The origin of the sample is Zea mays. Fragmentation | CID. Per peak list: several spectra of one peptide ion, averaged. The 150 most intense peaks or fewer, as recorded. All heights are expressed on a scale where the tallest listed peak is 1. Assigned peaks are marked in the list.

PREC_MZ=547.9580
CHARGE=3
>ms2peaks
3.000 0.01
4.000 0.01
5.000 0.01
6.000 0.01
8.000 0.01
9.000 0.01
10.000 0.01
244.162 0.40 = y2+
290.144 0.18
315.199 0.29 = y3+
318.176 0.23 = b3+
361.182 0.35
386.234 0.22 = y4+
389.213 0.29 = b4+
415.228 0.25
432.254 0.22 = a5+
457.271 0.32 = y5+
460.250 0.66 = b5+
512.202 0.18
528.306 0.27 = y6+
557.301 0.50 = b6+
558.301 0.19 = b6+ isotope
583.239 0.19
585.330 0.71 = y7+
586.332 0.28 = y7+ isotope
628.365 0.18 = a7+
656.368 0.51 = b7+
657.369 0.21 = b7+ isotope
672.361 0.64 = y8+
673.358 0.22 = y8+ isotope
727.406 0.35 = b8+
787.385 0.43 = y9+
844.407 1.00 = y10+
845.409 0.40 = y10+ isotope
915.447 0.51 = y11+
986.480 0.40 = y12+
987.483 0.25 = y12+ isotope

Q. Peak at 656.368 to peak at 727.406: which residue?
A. A difference of 71.038 is observed; it matches alanine (A), residue mass 71.037.

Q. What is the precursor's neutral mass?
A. The calculation (m/z − 1.00728) × 3 returns 1640.852 Da.

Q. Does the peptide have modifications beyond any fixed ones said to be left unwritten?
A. Nope.

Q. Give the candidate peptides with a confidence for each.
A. FAVAAPVAAGDSGAAAAPK
Conf.: 0.99

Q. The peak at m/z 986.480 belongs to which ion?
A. That's y12+ at m/z 986.480, in other words the last 12 residues (AAGDSGAAAAPK), charge 1+.

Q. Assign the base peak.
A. Identity of m/z 844.407: y10+ - the last 10 residues (GDSGAAAAPK), charge 1+.

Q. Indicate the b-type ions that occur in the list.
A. b3, b4, b5, b6, b7 and b8.